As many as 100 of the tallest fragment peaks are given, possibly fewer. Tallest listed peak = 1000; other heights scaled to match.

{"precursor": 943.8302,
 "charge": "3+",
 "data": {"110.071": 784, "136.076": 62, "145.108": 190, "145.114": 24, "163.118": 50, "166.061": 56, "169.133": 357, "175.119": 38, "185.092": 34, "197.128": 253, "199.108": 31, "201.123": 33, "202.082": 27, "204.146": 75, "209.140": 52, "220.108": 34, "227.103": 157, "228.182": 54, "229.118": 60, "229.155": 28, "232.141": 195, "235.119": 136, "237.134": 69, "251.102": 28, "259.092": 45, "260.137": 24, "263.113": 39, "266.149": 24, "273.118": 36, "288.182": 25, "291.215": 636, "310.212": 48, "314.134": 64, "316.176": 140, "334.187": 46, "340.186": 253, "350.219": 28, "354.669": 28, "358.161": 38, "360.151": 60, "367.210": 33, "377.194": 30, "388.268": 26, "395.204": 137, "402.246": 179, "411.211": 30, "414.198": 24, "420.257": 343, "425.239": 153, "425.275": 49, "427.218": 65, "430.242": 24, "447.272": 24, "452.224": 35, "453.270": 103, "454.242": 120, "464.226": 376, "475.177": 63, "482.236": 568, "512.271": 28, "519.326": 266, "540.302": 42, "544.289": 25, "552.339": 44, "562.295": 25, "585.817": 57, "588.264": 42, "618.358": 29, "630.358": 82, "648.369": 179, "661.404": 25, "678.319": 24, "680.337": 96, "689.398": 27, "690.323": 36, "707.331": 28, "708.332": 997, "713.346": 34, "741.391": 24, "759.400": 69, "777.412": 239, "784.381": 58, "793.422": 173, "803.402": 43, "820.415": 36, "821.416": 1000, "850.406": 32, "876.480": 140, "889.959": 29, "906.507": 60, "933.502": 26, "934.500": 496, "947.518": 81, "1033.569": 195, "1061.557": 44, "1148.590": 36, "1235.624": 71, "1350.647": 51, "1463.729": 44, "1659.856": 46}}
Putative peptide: (+144.10)-SYSPELIVHPVLDSSNAVEEVEK(+144.10)
How sure: near certain
Other contenders: nothing close
Mods: an iTRAQ 4-plex tag on the N-terminus and an iTRAQ 4-plex tag on K23
Formula: C120[13C]6H201N29[15N]2O42
Calculated mass: 2828.4687 Da
Precursor mass error: +0.0 ppm
Matched intensity: 91%
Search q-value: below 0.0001
Protein: ATP-dependent (S)-NAD(P)H-hydrate dehydratase (Naxd, Q9CZ42)
Residues: 114-136
Organism: Mus musculus
Precursor neutral mass: 2828.469 Da
Stretches of unproven order: P4-E5, P10-V11
What each peak is: imm. H (110.07), imm. Y (136.08), whole tag (145.11), internal PV-CO (169.13), internal SP (185.09), internal PV (197.13), internal PE-CO (199.11), internal LD-CO (201.12), internal SN (202.08), a1 (204.15), internal VH-CO (209.14), internal PE (227.10), internal LD (229.12), b1 (232.14), internal HP (235.12), internal VH (237.13), internal YS (251.10), internal EE (259.09), internal SNA (273.12), y1 (291.22), internal PVL (310.21), internal SPE (314.13), y4-NH3 2+ (316.18), internal VHP (334.19), internal PEL (340.19), internal IVH (350.22), internal VEE (358.16), internal SSNA (360.15), a2 (367.21), b2-H2O (377.19), b2 (395.20), y2-H2O (402.25), internal NAVE (414.20), y2 (420.26), internal PVLD (425.24), internal SPEL (427.22), internal IVHP (447.27), internal PELI (453.27), a3 (454.24), b3-H2O (464.23), b3 (482.24), internal PVLDS (512.27), y3 (519.33), internal PELIV (552.34), b9 2+ (585.82), y4-H2O (630.36), y4 (648.37), a5 (680.34), internal PELIVH (689.40), b5-H2O (690.32), b5 (708.33), y5-H2O (759.40), y5 (777.41), a6 (793.42), b6-H2O (803.40), b6 (821.42), y6 (876.48), y15-H2O 2+ (889.96), a7 (906.51), b7 (934.50), y7 (947.52), b8 (1033.57), y8 (1061.56), y9 (1148.59), y10 (1235.62), y11 (1350.65), y12 (1463.73), y14 (1659.86)

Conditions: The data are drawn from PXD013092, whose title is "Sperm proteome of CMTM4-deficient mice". Origin (species): Mus musculus. Sample details: material: sperm; itraq mix: Cmtm4 knockout and wild type. Proteins were subjected to digestion with trypsin. Run on Q Exactive.